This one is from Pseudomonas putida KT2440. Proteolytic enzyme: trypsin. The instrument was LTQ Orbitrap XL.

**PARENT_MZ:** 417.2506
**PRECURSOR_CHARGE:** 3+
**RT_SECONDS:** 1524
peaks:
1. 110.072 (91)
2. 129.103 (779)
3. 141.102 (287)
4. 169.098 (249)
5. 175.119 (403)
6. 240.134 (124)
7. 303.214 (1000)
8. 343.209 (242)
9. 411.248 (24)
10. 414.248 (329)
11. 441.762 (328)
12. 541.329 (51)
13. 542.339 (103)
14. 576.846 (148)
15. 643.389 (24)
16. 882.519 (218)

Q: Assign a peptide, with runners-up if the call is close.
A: PAAKPAATKAPAR 0.90

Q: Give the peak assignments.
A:
175.12 → y1+
414.25 → y4+
441.76 → y9++
141.10 → a2+
169.10 → b2+
343.21 → y3+
882.52 → y9+
576.85 → y12++
240.13 → b3+
542.34 → y5+
541.33 → y11++
411.25 → prec-H2O+++
643.39 → y6+

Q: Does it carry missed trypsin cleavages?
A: 1 in total, after K9.

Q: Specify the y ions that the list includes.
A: y1, y3, y4, y5, y6, y9, y11 and y12.

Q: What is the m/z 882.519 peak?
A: That peak, m/z 882.519, is y9+: the last 9 residues (PAATKAPAR), charge 1+.

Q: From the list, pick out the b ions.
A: b2 and b3.